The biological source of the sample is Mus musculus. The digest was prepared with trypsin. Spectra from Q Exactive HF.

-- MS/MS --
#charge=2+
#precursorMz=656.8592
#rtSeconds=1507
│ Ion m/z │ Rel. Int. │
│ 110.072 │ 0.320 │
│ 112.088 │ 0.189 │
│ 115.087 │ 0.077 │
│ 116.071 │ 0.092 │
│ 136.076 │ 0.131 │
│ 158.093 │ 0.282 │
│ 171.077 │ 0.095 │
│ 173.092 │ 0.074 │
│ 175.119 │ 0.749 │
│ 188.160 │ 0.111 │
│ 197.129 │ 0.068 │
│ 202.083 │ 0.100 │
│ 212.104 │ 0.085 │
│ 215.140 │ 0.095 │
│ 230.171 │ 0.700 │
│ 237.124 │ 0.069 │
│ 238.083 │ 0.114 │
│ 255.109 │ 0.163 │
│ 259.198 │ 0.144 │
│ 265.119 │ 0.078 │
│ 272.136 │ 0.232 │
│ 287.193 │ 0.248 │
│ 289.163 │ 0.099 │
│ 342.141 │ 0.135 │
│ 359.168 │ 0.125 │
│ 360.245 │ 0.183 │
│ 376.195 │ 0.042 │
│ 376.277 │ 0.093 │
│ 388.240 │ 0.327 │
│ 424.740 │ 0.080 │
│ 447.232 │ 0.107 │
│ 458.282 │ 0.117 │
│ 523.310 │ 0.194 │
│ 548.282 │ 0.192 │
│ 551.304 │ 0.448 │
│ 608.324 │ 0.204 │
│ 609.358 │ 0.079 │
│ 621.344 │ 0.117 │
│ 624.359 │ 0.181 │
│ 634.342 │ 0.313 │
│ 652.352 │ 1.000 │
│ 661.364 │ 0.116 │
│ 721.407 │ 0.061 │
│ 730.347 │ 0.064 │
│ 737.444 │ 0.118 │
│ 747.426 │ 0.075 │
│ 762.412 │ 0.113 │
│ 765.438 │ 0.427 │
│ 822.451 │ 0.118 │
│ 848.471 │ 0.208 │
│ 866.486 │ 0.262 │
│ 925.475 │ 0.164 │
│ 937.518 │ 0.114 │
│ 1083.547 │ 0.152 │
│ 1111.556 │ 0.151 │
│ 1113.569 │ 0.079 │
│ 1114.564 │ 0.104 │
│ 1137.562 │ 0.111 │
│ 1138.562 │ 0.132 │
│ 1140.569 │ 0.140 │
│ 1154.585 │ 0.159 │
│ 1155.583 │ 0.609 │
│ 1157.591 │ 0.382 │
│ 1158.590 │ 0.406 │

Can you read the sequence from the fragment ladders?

Converting the precursor at m/z 656.8592 (2+) to neutral mass gives 1311.704 Da.

y series, read from the C-terminus, beginning at water plus a proton (19.018):
y1 175.119: +156.101 = R
y2 289.163: +114.044 = N
y3 376.195: +87.032 = S
y4 447.232: +71.037 = A
y5 548.282: +101.050 = T
y6 661.364: +113.082 = L/I
y7 762.412: +101.048 = T
y8 925.475: +163.063 = Y
From: last y ion; to: whole peptide (MH+); difference: 387.24 = a gap consistent with A + S, or G + T, after taking off the terminal +229.16

Reading from the N-terminal end, the b series starts at a proton (1.007):
b1 287.193: +286.186 = G with the terminal +229.16
b2 388.240: +101.047 = T
b3 551.304: +163.064 = Y
b4 652.352: +101.048 = T
b5 765.438: +113.086 = L/I
b6 866.486: +101.048 = T
b7 937.518: +71.032 = A
From the last b ion to the whole peptide (MH+ - H2O): 357.18 = a gap (residues unknown)

Record: peptide [TMT6plex]-GTYTITASNR, matched; mass 1311.699 Da, calculated. Caveat: nothing in these steps tells L from I.

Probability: 0.99
Marked peaks: {"652.352": "b4", "175.119": "y1", "230.171": "intact tag", "551.304": "b3", "765.438": "b5", "388.240": "b2", "634.342": "b4-H2O", "158.093": "y1-NH3", "866.486": "b6", "287.193": "b1", "272.136": "y2-NH3", "848.471": "b6-H2O", "523.310": "a3", "548.282": "y5", "112.088": "immonium R-NH3", "360.245": "a2", "624.359": "a4", "925.475": "y8", "259.198": "a1", "136.076": "immonium Y", "359.168": "y3-NH3", "737.444": "a5", "661.364": "y6", "937.518": "b7", "762.412": "y7", "447.232": "y4", "202.083": "int. SN", "289.163": "y2", "215.140": "int. TI", "265.119": "int. TY", "747.426": "b5-H2O", "173.092": "int. TA", "237.124": "int. TY-CO", "197.129": "int. TI-H2O", "376.195": "y3"}